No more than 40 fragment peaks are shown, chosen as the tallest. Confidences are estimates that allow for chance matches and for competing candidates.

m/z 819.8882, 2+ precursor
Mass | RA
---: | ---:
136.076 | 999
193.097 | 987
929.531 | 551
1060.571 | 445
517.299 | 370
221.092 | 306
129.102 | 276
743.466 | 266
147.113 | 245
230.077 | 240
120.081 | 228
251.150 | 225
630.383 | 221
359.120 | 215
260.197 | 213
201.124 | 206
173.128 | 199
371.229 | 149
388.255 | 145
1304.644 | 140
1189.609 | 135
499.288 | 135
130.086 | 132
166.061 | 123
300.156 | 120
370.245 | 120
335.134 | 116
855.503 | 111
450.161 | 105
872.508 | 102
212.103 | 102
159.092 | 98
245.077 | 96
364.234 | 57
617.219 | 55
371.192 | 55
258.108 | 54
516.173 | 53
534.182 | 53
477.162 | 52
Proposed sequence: GYNDEMGELIEQLK (99%)
PTMs: none
Calculated monoisotopic mass: 1637.7607 Da
Precursor error: +0.7 ppm
Explained intensity: 82%
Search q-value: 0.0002
Measured neutral mass: 1637.762 Da
Order not shown by the fragments: G1-Y2
Annotation:
y1-H2O: 129.102
y1-NH3: 130.086
immonium Y: 136.076
y1: 147.113
a2: 193.097
b2: 221.092
int ND: 230.077
int DE: 245.077
int EQ: 258.108
y2: 260.197
int GEL: 300.156
b3: 335.134
int NDE: 359.120
y3-H2O: 370.245
int IEQ: 371.192
y3-NH3: 371.229
y3: 388.255
b4: 450.161
y4-H2O: 499.288
y4: 517.299
y5: 630.383
y6: 743.466
y7: 872.508
y8: 929.531
y9: 1060.571
y10: 1189.609
y11: 1304.644

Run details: Proteolytic enzyme: trypsin. Instrument: Q Exactive.